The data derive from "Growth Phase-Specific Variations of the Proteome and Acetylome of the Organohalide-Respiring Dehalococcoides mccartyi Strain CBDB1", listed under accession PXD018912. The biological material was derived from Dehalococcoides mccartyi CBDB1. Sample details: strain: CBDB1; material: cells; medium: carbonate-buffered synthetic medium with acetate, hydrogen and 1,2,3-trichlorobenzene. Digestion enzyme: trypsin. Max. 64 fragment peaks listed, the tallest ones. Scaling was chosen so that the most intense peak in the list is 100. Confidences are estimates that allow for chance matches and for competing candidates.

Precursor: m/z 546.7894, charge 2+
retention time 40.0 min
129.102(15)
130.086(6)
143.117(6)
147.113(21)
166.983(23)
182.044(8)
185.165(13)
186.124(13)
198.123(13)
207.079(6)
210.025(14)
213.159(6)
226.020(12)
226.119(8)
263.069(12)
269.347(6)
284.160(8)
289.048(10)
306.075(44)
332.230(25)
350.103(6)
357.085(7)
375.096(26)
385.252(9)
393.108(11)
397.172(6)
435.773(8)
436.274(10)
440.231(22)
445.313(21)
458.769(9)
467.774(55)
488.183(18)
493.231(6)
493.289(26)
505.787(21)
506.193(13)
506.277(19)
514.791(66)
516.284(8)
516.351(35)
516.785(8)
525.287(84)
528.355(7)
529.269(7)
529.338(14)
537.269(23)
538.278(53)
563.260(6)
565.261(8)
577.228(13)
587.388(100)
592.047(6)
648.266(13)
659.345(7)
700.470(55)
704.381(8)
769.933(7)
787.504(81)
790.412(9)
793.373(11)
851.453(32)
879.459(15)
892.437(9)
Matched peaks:
- 129.102: y1-18
- 130.086: y1-17
- 147.113: y1
- 186.124: int. GK
- 306.075: b2
- 332.230: y3
- 375.096: b3-18
- 385.252: y8-18^2
- 393.108: b3
- 435.773: y9-64^2
- 445.313: y4
- 458.769: y9-18^2
- 467.774: y9^2
- 488.183: b4-18
- 506.193: b4
- 514.791: parent-64^2
- 516.351: y5
- 538.278: parent-17^2
- 577.228: b5
- 587.388: y6
- 648.266: b6
- 700.470: y7
- 787.504: y8
Candidate: (carb)-DM(ox)SLAALGKK
Confidence: highly likely
Formula: C45H81N13O16S; Calculated mass: 1091.5645 Da; Precursor error: -0.2 ppm; Backbone bonds with an ion: 8 of 9; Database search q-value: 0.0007; From protein: Adenosylhomocysteinase (ahcY, A0A916NUJ9); Organism: Dehalococcoides mccartyi; Neutral mass: 1091.564 Da